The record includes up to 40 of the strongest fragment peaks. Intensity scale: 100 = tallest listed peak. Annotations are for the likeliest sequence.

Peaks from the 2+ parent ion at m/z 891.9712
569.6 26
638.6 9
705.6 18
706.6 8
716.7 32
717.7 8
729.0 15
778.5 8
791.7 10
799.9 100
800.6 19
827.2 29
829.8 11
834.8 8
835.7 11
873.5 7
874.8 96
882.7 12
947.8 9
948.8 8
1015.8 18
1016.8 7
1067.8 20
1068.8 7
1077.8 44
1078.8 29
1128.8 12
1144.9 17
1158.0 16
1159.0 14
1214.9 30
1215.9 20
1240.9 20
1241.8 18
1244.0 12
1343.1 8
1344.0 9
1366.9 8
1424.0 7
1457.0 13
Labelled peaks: 569.6 (y5), 716.7 (y6), 829.8 (y7), 1015.8 (y8), 1144.9 (y9), 1244.0 (y10), 1067.8 (b9), 1214.9 (b10), 717.7 (y6 iso1), 1016.8 (y8 iso1), 1068.8 (b9 iso1), 1215.9 (b10 iso1)
Match: AYSAM(+15.99)VEWLFPLALR
ID confidence: 0.90
Modified residues: oxidation on M5 | Formula: C85H127N19O21S | Theoretical neutral mass: 1781.9175 Da | Intensity explained: 27% | Precursor neutral mass: 1781.928 Da

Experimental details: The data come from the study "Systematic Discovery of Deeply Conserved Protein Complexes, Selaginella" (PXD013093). Derived from Selaginella moellendorffii. Recorded for this sample: run type: fraction series; material: green tissue; extract: native protein extract, size exclusion chromatography; fraction: SEC fraction 23. The digestion used trypsin. Instrument of acquisition: Orbitrap Fusion Lumos. Fragment tolerance: 0.5 m/z.